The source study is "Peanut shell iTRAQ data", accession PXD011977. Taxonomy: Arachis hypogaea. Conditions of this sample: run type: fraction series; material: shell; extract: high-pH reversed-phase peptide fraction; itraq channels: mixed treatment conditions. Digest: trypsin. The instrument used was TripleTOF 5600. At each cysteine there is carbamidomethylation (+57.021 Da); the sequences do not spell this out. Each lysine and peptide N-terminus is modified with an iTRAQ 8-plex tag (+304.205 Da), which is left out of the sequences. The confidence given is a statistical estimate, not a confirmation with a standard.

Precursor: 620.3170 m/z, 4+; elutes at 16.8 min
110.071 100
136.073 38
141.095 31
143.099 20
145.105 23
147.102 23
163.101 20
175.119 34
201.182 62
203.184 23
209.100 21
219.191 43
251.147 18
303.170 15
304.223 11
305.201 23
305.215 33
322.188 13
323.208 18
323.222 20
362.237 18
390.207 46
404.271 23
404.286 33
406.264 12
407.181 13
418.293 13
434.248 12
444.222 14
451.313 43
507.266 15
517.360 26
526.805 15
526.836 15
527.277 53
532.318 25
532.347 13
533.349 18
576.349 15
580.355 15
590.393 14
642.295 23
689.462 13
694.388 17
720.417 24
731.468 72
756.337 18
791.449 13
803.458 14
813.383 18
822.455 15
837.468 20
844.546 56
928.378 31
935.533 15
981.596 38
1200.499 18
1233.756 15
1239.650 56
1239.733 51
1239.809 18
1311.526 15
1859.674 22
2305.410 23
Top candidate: VIVDLHAVQGSQNGNDHSGAR [highly likely, 90%]
PTMs: only the fixed ones | Theoretical neutral mass: 2477.2678 Da | Bond coverage: 12 of 20 | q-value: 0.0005 | Stretches of unproven order: V3-D4, A7-V8, Q9-N13, S18-A20
Fragment assignments:
  110.071 imm(H)
  731.468 b4
  844.546 b5
  527.277 y5
  390.207 y4
  981.596 b6
  175.119 y1
  404.286 b1
  517.360 b2
  642.295 y6
  756.337 y7
  576.349 b8^2
  322.188 internal LHA
  407.181 y8^2